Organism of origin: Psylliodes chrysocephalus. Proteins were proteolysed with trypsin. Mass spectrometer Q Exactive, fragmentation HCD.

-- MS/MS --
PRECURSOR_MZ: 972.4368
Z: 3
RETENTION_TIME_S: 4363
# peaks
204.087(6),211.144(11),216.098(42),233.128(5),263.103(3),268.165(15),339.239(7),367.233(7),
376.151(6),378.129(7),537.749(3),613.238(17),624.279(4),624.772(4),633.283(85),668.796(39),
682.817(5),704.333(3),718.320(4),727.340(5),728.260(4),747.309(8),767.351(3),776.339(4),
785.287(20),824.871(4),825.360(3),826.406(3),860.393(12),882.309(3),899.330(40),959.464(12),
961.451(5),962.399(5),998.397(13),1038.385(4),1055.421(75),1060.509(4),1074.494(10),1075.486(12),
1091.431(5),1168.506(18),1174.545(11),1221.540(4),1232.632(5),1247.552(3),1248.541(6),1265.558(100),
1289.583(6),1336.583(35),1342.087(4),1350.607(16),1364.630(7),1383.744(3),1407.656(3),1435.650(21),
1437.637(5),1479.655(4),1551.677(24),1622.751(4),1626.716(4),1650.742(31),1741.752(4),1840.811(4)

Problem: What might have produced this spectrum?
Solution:
* SQPYDAYHLVDFDVPIGVNGDC[Carbamidomethyl]YDR, firm

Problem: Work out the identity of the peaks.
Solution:
1265.558 y11
633.283 y11^2+
1055.421 y9
216.098 b2
899.330 y7
1650.742 b14
1551.677 b13
785.287 y6
1168.506 y10
613.238 y4
1350.607 y23^2+
268.165 internal-PIG
998.397 y8
1075.486 b9
959.464 b17^2+
211.144 internal-PI
1174.545 b10
747.309 internal-PYDAYH
1364.630 y12
367.233 internal-VPIG
378.129 internal-DFD
376.151 internal-PYD
1289.583 b11
1248.541 y11-NH3
962.399 b8
682.817 y12^2+
776.339 b13^2+
728.260 y5
1622.751 a14
1038.385 y9-NH3
1840.811 y16
1626.716 y14
1479.655 y13
624.279 y11-H2O^2+
1741.752 y15
1342.087 y23-NH3^2+
624.772 y11-NH3^2+
882.309 y7-NH3
263.103 internal-DF
1247.552 y11-H2O

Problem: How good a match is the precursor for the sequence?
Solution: Against the calculated m/z of 972.4362, the error is +0.6 ppm.

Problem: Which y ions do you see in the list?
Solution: y4, y5, y6, y7, y8, y9, y10, y11, y12, y13, y14, y15, y16 and y23.

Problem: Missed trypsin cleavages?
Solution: Zero missed sites.